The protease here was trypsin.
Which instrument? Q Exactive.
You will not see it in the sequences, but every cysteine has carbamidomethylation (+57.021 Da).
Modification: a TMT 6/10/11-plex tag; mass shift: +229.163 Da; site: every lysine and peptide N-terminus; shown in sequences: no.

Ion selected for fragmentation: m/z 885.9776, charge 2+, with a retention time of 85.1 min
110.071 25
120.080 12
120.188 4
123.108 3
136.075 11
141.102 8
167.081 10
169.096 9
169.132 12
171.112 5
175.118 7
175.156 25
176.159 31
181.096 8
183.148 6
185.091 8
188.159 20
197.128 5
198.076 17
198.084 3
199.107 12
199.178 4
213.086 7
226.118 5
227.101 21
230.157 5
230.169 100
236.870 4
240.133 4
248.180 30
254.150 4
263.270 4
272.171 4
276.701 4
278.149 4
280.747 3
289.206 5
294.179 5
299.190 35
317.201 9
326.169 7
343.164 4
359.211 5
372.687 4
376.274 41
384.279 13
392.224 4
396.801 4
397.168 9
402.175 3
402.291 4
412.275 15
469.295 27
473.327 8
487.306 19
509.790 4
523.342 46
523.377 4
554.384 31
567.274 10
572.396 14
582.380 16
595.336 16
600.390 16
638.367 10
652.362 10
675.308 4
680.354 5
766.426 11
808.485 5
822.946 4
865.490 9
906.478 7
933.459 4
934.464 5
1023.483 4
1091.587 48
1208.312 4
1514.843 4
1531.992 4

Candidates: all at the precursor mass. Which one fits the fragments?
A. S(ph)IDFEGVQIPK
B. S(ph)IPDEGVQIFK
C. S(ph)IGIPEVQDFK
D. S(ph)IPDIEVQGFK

C.

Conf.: very strong, 99%
What each peak is: 376.274 = y1+, 523.342 = y2+, 638.367 = y3+, 766.426 = y4+, 865.490 = y5+, 1091.587 = y7+, 397.168 = b1+, 567.274 = b3+, 680.354 = b4+, 412.275 = b2-H3PO4+, 469.295 = b3-H3PO4+, 582.380 = b4-H3PO4+, 652.362 = a4+, 326.169 = int. PEV, 120.080 = immonium F, 230.169 = intact tag